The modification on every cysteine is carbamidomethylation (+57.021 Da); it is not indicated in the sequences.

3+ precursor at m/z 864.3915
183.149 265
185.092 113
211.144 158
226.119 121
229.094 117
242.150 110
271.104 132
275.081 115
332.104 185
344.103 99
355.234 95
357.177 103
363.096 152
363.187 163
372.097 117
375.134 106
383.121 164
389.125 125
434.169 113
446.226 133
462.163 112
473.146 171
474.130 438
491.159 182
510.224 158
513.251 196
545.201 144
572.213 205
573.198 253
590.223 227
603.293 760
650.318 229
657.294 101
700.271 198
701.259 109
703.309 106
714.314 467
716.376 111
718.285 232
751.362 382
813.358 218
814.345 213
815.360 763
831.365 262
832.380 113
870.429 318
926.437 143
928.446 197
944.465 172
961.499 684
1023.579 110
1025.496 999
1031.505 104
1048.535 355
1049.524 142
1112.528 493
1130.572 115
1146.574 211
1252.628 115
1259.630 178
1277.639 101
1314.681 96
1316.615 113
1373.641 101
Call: QSCDVQLLCNGGFSPLTGFM[Oxidation]SEK
Estimated confidence: 0.99
Error: +1.0 ppm; Explained intensity: 74%; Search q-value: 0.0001; Organism: Phaeocystis antarctica; Residues whose order the peaks leave open: Q1-D4, L8-N10, G12-F13, S21-K23
Peak assignments: 183.149 is PL-CO internal; 185.092 is SP internal; 211.144 is PL internal; 229.094 is NGG internal; 242.150 is QL internal; 275.081 is CN internal; 332.104 is CNG internal; 355.234 is QLL internal; 363.096 is SCD internal; 363.187 is y_3; 375.134 is CDV internal; 389.125 is CNGG internal; 446.226 is y_4-CH4SO; 462.163 is SCDV internal; 473.146 is b_4-H2O; 474.130 is b_4-NH3; 491.159 is b_4; 510.224 is y_4; 513.251 is y_9(2+); 572.213 is b_5-H2O; 573.198 is b_5-NH3; 590.223 is b_5; 650.318 is y_6-CH4SO; 657.294 is y_5; 700.271 is b_6-H2O; 701.259 is b_6-NH3; 714.314 is y_6; 718.285 is b_6; 751.362 is y_7-CH4SO; 813.358 is b_7-H2O; 814.345 is b_7-NH3; 815.360 is y_7; 831.365 is b_7; 926.437 is b_8-H2O; 928.446 is y_8; 961.499 is y_9-CH4SO; 1025.496 is y_9; 1048.535 is y_10-CH4SO; 1112.528 is y_10; 1252.628 is y_12-CH4SO; 1316.615 is y_12; 1373.641 is y_13

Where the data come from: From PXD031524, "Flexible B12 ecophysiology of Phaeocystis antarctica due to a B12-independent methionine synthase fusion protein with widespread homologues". Taxon: Phaeocystis antarctica. The study examines how the Antarctic haptophyte Phaeocystis antarctica responds to a matrix of iron and vitamin B12 conditions, testing whether it requires B12. Cultures were analysed by label-free shotgun proteomics with proteogenomics, which detected a B12-independent methionine synthase fusion protein (MetE-fusion). For digestion, trypsin was used. The experiment used Q Exactive as its mass spectrometer.